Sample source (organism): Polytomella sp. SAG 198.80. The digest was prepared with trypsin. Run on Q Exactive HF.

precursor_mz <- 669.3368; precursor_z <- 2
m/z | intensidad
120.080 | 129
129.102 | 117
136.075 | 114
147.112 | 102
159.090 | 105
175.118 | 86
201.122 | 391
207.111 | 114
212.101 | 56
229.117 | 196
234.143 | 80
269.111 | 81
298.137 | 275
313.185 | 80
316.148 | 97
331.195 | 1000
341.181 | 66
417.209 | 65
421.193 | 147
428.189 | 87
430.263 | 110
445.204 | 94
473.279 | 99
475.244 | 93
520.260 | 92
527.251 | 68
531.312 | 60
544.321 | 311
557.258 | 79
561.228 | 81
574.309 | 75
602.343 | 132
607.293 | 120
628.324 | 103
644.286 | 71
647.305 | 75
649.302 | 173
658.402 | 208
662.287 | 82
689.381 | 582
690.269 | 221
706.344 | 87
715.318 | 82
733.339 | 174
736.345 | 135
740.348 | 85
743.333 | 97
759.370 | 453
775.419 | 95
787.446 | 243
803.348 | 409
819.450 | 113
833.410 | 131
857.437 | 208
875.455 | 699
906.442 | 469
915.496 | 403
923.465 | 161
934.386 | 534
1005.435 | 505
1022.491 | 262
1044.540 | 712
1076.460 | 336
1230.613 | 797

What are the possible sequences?
  DLSFWSATVPSK (almost certain, 99%)

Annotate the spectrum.
| m/z | ion |
|---|---|
| 120.080 | immonium F |
| 129.102 | y1-H2O |
| 147.112 | y1 |
| 159.090 | immonium W |
| 201.122 | a2 |
| 229.117 | b2 |
| 234.143 | y2 |
| 298.137 | b3-H2O |
| 313.185 | y3-H2O |
| 316.148 | b3 |
| 331.195 | y3 |
| 430.263 | y4 |
| 445.204 | b4-H2O |
| 531.312 | y5 |
| 602.343 | y6 |
| 689.381 | y7 |
| 875.455 | y8 |

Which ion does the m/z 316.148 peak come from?
You are looking at b3 at m/z 316.148, which corresponds to the first 3 residues (DLS), charge 1+.

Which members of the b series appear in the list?
b2 and b3.

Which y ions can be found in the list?
y1, y2, y3, y4, y5, y6, y7 and y8.